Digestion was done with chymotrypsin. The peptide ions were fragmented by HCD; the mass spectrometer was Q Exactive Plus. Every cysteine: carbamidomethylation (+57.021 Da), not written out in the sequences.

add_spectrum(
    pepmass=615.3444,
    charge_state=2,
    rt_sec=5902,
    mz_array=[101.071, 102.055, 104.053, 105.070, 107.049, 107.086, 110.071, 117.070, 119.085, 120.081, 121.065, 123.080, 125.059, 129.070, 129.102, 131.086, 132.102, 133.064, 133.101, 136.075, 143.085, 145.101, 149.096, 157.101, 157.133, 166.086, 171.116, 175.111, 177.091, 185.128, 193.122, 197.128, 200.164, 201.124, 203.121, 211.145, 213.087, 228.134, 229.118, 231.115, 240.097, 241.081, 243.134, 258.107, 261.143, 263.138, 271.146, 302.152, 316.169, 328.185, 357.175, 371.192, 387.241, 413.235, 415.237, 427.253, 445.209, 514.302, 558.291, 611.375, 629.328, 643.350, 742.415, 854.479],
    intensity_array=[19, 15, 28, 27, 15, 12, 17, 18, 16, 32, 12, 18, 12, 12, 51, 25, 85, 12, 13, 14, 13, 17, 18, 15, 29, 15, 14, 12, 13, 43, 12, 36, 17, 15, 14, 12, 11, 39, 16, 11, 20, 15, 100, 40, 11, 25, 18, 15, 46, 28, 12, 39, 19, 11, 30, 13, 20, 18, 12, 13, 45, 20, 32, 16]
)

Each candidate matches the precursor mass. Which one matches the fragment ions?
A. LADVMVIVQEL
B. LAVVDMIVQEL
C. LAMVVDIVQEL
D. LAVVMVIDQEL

C, peptide LAMVVDIVQEL. Number of matched b and y ions: 5 for A, 5 for B, 8 for C and 4 for D.

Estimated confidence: secure
Peak labels:
y1	132.102
y2	261.143
b2	185.128
b3	316.169
b4	415.237
b5	514.302
b6	629.328
b7	742.415
y2-H2O	243.134
y3-H2O	371.192
a2	157.133
a4	387.241
int(AMV)	302.152
int(VDI)	328.185
int(VQE)	357.175
int(VVDI)	427.253
int(MVVD)	445.209
immonium Q	101.071
immonium E	102.055
immonium M	104.053